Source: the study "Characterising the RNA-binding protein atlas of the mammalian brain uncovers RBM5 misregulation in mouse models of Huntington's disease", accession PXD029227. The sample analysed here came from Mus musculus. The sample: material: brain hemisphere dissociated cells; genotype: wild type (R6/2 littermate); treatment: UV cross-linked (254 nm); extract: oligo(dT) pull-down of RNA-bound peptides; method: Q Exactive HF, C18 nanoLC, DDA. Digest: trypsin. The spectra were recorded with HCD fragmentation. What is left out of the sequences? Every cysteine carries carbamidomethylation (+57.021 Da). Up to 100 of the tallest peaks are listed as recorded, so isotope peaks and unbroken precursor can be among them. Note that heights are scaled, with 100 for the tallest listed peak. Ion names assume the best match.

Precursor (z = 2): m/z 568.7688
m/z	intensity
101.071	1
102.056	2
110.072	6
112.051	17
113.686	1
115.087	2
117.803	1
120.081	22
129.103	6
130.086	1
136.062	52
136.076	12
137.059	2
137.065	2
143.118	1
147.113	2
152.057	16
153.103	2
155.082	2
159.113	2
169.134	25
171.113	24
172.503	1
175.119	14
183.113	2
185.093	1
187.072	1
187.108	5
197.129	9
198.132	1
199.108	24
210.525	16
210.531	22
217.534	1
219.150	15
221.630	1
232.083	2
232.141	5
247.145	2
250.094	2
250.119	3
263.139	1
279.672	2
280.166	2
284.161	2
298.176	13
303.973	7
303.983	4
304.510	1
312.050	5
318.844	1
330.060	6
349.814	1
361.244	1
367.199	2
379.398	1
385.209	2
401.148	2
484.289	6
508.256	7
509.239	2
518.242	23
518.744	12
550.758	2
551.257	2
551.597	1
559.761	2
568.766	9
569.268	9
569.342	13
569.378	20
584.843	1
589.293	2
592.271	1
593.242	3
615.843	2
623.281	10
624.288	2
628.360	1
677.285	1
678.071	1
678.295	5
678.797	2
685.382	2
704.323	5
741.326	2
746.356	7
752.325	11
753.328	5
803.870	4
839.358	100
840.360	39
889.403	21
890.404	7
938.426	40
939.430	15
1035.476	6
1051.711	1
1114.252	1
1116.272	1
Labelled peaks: 175.119 y(1) +R | 232.141 y(2) +G | 508.256 y(4) +M[Dioxidation]L | 623.281 y(5) +D | 752.325 y(6) +E | 839.358 y(7) +S | 938.426 y(8) +V | 1035.476 y(9) +P | 518.242 y(9)++ | 199.108 b(2) +TP | 298.176 b(3) +V | 385.209 b(4) +S | 509.239 y(9)-H2O++ | 280.166 b(3)-H2O | 367.199 b(4)-H2O | 171.113 a(2) | 559.761 prec-H2O++ | 568.766 prec++ | 159.113 internal-VS-CO | 169.134 internal-PV-CO | 187.108 internal-VS | 197.129 internal-PV | 284.161 internal-PVS | 102.056 E immonium | 198.132 internal-PV isotope | 518.744 y(9)++ isotope | 569.268 prec++ isotope | 624.288 y(5) isotope | 753.328 y(6) isotope | 840.360 y(7) isotope | 939.430 y(8) isotope
Best match: TPVSEDM[Dioxidation]LGR
ID confidence: highly likely
Close rivals: none
Theoretical neutral mass: 1135.5179 Da | Precursor error: +4.5 ppm | Backbone bonds with an ion: 8 of 9 | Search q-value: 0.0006 | Measured neutral mass: 1135.523 Da